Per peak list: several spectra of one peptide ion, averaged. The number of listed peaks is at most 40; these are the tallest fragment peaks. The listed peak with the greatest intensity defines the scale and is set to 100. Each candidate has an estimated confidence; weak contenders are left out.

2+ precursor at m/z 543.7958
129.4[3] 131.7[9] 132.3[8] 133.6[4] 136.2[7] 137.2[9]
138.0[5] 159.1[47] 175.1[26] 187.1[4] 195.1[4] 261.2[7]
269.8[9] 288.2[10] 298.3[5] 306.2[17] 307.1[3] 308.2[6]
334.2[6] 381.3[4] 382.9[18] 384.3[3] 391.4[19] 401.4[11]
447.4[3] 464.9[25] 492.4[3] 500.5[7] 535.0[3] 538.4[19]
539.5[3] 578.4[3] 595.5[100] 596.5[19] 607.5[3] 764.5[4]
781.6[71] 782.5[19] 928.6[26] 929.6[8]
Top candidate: SAFWGHLLR (firm)
Modified residues: none | Molecular formula: C52H75N15O11 | Calculated mass: 1085.5770 Da | Share of listed intensity explained: 73% | Residues the ladder does not order: none
Annotated peaks:
y5: 595.5
y6: 781.6
y7: 928.6
y1: 175.1
y7^2: 464.9
y4: 538.4
y5 iso1: 596.5
y6 iso1: 782.5
y6^2 or b7-18^2: 391.4
b3: 306.2
y3: 401.4
y2 or b3-18: 288.2
y4^2: 269.8
y7 iso1: 929.6
y8^2: 500.5
y5^2: 298.3
y6-17: 764.5
parent-18^2: 535.0
y4 iso1: 539.5
y5-17: 578.4
b4: 492.4
y3-17: 384.3

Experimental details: The sample under study is from Zea mays. Which fragmentation method? HCD. Expect fragment mass errors of up to 0.5 m/z.